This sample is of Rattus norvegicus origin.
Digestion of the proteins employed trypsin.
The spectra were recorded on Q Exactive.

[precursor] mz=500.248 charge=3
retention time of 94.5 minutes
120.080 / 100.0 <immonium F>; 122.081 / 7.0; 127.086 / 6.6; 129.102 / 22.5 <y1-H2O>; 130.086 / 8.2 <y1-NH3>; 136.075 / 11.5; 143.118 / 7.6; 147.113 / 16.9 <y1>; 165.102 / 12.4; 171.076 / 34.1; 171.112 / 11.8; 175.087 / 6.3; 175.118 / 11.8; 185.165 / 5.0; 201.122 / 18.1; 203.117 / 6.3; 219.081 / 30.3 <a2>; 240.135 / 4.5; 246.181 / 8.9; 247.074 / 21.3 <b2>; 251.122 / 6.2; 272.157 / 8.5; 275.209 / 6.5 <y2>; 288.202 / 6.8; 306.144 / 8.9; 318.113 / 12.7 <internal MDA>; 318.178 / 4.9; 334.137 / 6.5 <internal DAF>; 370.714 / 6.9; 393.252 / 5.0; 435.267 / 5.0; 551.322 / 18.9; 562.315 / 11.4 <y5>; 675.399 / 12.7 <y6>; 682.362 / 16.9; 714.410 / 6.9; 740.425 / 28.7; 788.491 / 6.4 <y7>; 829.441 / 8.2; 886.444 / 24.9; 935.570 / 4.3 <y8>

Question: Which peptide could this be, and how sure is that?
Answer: DMMDAFILSAEKK (prob. 99%)
Apparently also in the isolation window: LGFMSAFVK [z=2] - b2 171.11, y2 246.18, y3 393.25, y5 551.32, y6 682.36, y8 886.44